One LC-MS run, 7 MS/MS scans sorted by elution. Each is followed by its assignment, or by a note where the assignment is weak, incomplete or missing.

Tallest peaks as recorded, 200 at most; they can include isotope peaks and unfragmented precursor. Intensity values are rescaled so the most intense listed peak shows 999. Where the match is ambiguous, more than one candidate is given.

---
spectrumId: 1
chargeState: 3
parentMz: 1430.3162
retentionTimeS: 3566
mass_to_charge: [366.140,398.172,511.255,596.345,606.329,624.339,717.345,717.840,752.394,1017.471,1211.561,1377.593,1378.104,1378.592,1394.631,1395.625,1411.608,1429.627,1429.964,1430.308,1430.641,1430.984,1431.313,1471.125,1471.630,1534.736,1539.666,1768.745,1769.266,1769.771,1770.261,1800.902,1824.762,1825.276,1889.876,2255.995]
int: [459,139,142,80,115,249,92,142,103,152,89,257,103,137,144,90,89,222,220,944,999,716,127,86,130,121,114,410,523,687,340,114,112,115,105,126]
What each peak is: 717.35: y12++, 1017.47: y17++, 1377.59: y23++, 1768.75: y30++, 398.17: b3 +YAY, 511.26: b4 +L, 624.34: b5 +L, 752.39: b6 +Q, 1534.74: b13, 606.33: b5-H2O, 596.35: a5, 1378.10: y23++ isotope
Sequences that fit:
1. YAYLLQPSQFHGEPC[Carbamidomethyl]NFSDKEVEDC[Carbamidomethyl]VTNRPC[Carbamidomethyl]GSQVR isolated at M+1	60%

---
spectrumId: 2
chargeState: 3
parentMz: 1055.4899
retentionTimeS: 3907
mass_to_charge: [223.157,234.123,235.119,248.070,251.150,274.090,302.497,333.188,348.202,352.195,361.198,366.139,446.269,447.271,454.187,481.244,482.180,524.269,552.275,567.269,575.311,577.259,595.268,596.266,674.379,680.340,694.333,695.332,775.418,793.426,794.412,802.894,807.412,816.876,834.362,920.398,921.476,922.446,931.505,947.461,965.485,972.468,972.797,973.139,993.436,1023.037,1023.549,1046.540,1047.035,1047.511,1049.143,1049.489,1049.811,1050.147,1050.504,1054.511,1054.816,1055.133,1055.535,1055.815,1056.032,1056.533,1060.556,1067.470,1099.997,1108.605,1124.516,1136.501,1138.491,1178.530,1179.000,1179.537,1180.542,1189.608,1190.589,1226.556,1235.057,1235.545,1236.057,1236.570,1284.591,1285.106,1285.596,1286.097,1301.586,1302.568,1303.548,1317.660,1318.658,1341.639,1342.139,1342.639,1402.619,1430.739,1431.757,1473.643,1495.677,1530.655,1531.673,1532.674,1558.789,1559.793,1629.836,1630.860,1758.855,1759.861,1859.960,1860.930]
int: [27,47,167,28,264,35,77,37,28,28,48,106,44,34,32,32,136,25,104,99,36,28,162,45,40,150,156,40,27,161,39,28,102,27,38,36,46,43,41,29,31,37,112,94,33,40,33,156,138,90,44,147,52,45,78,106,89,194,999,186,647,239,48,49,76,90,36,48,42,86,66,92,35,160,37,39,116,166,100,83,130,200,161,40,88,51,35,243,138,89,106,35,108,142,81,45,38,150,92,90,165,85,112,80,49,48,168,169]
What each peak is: 361.20: y2 +WR, 524.27: y3 +Y, 1124.52: y9, 993.44: y17++, 1179.54: y21++, 973.14: y26+++, 248.07: b2 +C[Carbamidomethyl]S, 482.18: b4 +PH, 595.27: b5 +L, 694.33: b6 +V, 807.41: b7 +L, 965.49: b9 +SA, 1402.62: b26++, 1495.68: b27++ +W, 577.26: b5-H2O, 947.46: b9-H2O, 1060.56: b10-H2O, 1758.86: b17-H2O, 454.19: a4, 567.27: a5, 1049.49: precursor-H2O+++, 348.20: int. PHL, 447.27: int. PHLV, 596.27: b5 isotope, 695.33: b6 isotope, 1759.86: b17-H2O isotope
Sequences that fit:
1. C[Carbamidomethyl]SPHLVLSALTSDNH[Oxidation]GATYAFSGTHYWR	30%
2. C[Carbamidomethyl]SPHLVLSALTSDNHGATYAFSGTH[Oxidation]YWR	5%
Same sequence; the site is what is uncertain.

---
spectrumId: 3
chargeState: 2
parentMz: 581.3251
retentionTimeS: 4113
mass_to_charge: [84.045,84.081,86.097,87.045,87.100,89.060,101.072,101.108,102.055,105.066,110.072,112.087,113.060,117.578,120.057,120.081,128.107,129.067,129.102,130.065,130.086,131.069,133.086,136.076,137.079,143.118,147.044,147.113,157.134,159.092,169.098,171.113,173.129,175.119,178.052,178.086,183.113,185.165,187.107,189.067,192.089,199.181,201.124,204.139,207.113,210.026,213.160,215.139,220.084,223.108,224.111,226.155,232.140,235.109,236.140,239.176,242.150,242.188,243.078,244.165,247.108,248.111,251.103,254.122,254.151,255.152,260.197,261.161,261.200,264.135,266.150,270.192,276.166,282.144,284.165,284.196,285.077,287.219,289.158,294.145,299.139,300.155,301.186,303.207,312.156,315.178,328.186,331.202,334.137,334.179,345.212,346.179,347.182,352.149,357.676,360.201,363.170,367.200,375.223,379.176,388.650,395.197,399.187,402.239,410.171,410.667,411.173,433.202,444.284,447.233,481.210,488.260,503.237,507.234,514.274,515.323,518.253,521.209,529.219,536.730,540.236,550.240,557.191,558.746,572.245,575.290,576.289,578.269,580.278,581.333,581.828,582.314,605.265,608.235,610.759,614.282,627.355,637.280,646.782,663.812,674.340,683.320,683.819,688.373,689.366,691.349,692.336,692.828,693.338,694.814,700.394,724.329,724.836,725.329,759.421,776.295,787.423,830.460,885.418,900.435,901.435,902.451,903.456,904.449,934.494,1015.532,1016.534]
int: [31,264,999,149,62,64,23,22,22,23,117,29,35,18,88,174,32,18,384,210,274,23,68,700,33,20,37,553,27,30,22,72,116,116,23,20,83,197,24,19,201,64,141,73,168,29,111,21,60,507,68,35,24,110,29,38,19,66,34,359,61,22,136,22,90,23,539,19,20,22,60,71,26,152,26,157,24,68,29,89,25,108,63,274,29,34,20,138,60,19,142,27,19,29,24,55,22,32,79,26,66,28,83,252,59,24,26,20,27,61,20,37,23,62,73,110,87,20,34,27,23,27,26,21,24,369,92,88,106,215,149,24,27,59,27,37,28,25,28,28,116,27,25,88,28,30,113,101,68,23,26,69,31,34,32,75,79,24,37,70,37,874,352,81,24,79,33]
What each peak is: 147.11: y1 +K, 260.20: y2 +L, 375.22: y3 +D, 270.19: b2 +RL, 488.26: b3 +W[Dioxidation], 674.34: b4 +W, 787.42: b5 +L, 902.45: b6 +D, 1015.53: b7 +L, 129.10: y1-H2O, 130.09: y1-NH3, 242.19: y2-H2O, 885.42: b6-NH3, 84.08: immonium K-NH3, 86.10: immonium L/I, 101.11: immonium K, 112.09: immonium R-NH3, 159.09: immonium W, 87.10: immonium L/I isotope, 261.20: y2 isotope, 903.46: b6 isotope, 1016.53: b7 isotope
Sequences that fit:
1. RLW[Dioxidation]WLDLK	85%
2. RLWW[Dioxidation]LDLK	5%
Same sequence; the site is what is uncertain.

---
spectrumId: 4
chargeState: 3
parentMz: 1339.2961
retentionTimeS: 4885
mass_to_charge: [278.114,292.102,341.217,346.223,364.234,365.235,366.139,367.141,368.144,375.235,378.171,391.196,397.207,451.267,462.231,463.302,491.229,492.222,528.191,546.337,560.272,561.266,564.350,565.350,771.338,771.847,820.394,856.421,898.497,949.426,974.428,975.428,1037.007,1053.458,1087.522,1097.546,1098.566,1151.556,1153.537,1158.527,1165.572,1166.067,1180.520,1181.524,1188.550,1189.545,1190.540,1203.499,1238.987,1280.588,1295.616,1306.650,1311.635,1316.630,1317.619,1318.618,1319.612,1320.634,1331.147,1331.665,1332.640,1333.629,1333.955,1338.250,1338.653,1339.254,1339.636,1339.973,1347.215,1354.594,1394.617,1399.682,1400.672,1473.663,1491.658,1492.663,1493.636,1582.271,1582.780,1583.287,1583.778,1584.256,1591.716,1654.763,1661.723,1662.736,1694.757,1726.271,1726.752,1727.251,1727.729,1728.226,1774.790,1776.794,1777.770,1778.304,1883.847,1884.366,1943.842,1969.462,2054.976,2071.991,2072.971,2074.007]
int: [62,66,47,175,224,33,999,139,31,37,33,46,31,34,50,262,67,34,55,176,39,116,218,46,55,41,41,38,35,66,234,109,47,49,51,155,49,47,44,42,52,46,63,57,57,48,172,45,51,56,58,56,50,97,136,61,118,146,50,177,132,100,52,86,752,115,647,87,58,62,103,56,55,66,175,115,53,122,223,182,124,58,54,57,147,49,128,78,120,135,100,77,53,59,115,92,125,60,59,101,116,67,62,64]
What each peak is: 462.23: y3 +WEK, 820.39: y6 +TEQ, 949.43: y7 +E, 1493.64: y11, 2074.01: y17, 1153.54: y19++ +MT, 1726.75: y30++, 364.23: b3 +HLI, 463.30: b4 +V, 564.35: b5 +T, 1151.56: b11, 346.22: b3-H2O, 546.34: b5-H2O, 365.24: b3 isotope, 565.35: b5 isotope, 1727.25: y30++ isotope
Sequences that fit:
1. HLIVTPSGC[Carbamidomethyl]GEQNM[Oxidation]IGMTPTVIAVH[Oxidation]YLDETEQWEK	20%
2. HLIVTPSGC[Carbamidomethyl]GEQNM[Oxidation]IGM[Oxidation]TPTVIAVHYLDETEQWEK	5%
3. HLIVTPSGC[Carbamidomethyl]GEQNMIGM[Oxidation]TPTVIAVH[Oxidation]YLDETEQWEK	5%
Same sequence; the site is what is uncertain.

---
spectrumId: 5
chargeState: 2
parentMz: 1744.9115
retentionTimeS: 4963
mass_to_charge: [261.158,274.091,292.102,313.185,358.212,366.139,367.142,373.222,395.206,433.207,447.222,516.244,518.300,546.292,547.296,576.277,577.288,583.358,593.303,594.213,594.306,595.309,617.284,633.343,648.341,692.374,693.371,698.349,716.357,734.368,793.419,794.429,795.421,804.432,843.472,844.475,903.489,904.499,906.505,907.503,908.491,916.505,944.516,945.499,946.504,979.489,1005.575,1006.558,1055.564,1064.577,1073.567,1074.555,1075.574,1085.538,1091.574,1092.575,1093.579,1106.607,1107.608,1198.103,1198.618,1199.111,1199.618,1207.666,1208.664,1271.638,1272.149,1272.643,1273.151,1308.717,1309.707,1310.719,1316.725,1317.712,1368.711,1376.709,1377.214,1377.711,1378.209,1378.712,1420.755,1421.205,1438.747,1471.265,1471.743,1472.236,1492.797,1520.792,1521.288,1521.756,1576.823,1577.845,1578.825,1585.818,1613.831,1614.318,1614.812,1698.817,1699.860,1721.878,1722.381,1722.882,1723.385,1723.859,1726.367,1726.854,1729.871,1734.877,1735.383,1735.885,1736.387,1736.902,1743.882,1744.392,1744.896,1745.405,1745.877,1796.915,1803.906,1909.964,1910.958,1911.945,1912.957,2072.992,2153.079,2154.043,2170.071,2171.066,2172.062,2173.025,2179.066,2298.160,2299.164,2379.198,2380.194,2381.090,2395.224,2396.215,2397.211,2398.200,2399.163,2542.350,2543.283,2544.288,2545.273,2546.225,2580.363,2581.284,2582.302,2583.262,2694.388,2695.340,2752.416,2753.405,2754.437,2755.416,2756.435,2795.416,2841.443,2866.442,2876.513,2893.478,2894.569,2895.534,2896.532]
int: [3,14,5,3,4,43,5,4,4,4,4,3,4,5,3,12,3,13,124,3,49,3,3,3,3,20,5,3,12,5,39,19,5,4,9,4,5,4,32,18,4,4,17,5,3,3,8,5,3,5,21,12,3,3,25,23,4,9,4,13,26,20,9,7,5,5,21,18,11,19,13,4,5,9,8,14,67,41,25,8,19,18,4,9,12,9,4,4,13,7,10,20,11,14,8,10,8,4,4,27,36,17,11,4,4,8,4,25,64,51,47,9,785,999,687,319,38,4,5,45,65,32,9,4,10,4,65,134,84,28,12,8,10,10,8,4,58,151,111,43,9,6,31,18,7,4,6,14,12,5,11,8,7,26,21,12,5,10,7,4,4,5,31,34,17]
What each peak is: 395.21: y3 +GYR, 593.30: y5 +PT, 692.37: y6 +V, 793.42: y7 +T, 906.51: y8 +I, 1005.58: y9 +V, 1106.61: y10 +T, 1207.67: y11 +T, 1308.72: y12 +T, 1699.86: y15 +N[Deamidated]FE, 1910.96: y17 +PN, 2171.07: y19 +PY, 2396.22: y21 +PK, 1198.62: y21++, 2543.28: y22 +F, 1272.15: y22++, 2753.41: y24 +PL, 1377.21: y24++, 1420.76: y25++ +S, 1471.27: y26++ +T, 1520.79: y27++ +V, 1613.83: y29++ +GE, 261.16: b2 +LF, 447.22: b4 +GE, 546.29: b5 +V, 734.37: b7 +TS, 944.52: b9 +PL, 1091.57: b10 +F, 1316.73: b12 +PK, 1576.82: b14 +PY, 2179.07: b19, 2581.28: b23, 2694.39: b24 +I, 2795.42: b25 +T, 576.28: y5-NH3, 2153.08: y19-H2O, 2154.04: y19-NH3, 2379.20: y21-NH3, 1368.71: y24-NH3++, 716.36: b7-H2O, 1073.57: b10-H2O, 2876.51: b26-H2O, 1438.75: b26-H2O++, 518.30: a5, 1734.88: precursor-H2O++, 1735.38: precursor-NH3++, 358.21: int. PLF, 373.22: int. FPK, 433.21: int. FGEV, 583.36: int. PLFPK, 547.30: b5 isotope, 594.31: y5 isotope, 595.31: y5 2nd isotope, 794.43: y7 isotope, 907.50: y8 isotope, 1092.58: b10 isotope, 1093.58: b10 2nd isotope, 1107.61: y10 isotope, 1199.11: y21++ isotope, 1199.62: y21++ 2nd isotope, 1208.66: y11 isotope, 1272.64: y22++ isotope, 1273.15: y22++ 2nd isotope, 1377.71: y24++ isotope, 1378.21: y24++ 2nd isotope, 1378.71: y24++ 3rd isotope, 1521.29: y27++ isotope, 1735.89: precursor-NH3++ isotope, 1736.39: precursor-NH3++ 2nd isotope, 1736.90: precursor-NH3++ 3rd isotope, 1911.95: y17 isotope, 1912.96: y17 2nd isotope, 2172.06: y19 isotope, 2380.19: y21-NH3 isotope, 2397.21: y21 isotope, 2398.20: y21 2nd isotope, 2544.29: y22 isotope, 2545.27: y22 2nd isotope, 2582.30: b23 isotope
Sequences that fit:
1. LFGEVTSPLFPKPYPNN[Deamidated]FETTTVITVPTGYR isolated at M+2	65%
2. LFGEVTSPLFPKPYPN[Deamidated]NFETTTVITVPTGYR isolated at M+2	20%

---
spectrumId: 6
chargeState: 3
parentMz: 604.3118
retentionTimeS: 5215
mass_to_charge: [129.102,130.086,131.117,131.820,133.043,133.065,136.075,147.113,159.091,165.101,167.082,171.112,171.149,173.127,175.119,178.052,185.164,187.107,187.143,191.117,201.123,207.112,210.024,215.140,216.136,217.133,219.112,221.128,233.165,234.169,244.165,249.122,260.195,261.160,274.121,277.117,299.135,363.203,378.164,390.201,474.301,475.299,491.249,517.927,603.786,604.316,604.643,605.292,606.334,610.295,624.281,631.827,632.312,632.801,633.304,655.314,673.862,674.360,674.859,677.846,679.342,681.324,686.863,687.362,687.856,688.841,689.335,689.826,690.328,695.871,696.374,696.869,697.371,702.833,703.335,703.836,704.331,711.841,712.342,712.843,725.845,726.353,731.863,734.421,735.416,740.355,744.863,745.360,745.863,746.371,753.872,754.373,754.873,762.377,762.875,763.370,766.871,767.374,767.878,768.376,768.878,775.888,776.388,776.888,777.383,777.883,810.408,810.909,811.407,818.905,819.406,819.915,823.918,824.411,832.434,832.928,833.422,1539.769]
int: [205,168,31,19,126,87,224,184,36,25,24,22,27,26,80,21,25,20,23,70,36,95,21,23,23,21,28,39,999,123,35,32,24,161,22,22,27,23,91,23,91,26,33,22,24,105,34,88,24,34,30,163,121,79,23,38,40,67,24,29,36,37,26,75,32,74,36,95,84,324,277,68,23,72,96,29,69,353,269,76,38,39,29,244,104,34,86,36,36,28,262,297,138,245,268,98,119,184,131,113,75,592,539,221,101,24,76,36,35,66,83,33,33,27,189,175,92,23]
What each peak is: 147.11: y1 +K, 390.20: y3 +QN[Deamidated], 632.31: y5 +NQ, 703.34: y6 +A, 726.35: y13++, 775.89: y14++ +V, 832.43: y15++ +L, 261.16: b2 +FL, 129.10: y1-H2O, 130.09: y1-NH3, 766.87: y14-H2O++, 767.37: y14-NH3++, 823.92: y15-NH3++, 233.17: a2, 604.32: precursor+++, 234.17: a2 isotope, 767.88: y14-NH3++ isotope, 768.38: y14-NH3++ 2nd isotope, 768.88: y14-NH3++ 3rd isotope, 776.39: y14++ isotope, 776.89: y14++ 2nd isotope, 777.38: y14++ 3rd isotope
Sequences that fit:
1. FLVTQMAGFLANQQN[Deamidated]K	30%

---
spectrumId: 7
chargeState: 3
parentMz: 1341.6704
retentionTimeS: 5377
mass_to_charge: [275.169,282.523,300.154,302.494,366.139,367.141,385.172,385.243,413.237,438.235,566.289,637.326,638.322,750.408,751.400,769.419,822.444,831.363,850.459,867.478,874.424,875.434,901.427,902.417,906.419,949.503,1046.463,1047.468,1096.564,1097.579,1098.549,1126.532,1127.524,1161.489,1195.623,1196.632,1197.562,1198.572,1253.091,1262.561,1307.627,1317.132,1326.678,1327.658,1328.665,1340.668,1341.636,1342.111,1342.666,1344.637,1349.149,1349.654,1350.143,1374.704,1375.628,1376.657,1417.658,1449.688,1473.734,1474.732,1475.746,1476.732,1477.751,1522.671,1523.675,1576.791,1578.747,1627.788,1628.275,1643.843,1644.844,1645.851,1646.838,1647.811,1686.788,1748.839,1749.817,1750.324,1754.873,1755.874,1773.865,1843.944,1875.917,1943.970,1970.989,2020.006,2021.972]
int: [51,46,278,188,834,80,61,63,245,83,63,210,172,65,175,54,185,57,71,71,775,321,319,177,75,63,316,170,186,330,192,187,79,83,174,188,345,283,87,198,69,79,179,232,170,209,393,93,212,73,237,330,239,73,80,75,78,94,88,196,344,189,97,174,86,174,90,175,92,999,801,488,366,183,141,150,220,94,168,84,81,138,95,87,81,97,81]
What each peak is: 874.42: y8, 1046.46: y10 +GD, 1161.49: y11 +D, 1262.56: y12 +T, 1375.63: y13 +L, 1522.67: y14 +M[Oxidation], 1748.84: y16 +LI, 2020.01: y19 +ASI, 1349.15: y25++, 1627.79: y30++, 300.15: b3 +GIE, 413.24: b4 +I, 867.48: b8, 1843.94: y17-H2O, 750.41: b7-H2O, 751.40: b7-NH3, 850.46: b8-NH3, 1647.81: b15-NH3, 385.24: a4, 385.17: int. PTEG, 875.43: y8 isotope, 1047.47: y10 isotope, 1349.65: y25++ isotope, 1523.68: y14 isotope
Sequences that fit:
1. GIEILNQVQ[Deamidated]ESLPELSNHASILIM[Oxidation]LTDGDPTEGVTDR isolated at M+1	55%
2. GIEILNQ[Deamidated]VQ[Deamidated]ESLPELSNHASILIM[Oxidation]LTDGDPTEGVTDR	10%
3. GIEILN[Deamidated]QVQ[Deamidated]ESLPELSNHASILIM[Oxidation]LTDGDPTEGVTDR	10%

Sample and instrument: Organism of origin: Homo sapiens. The sample: material: depleted plasma; treatment: adalimumab; clinical group: axial spondyloarthritis, non-responder. Digestion protease: trypsin. Acquisition was done on Q Exactive HF.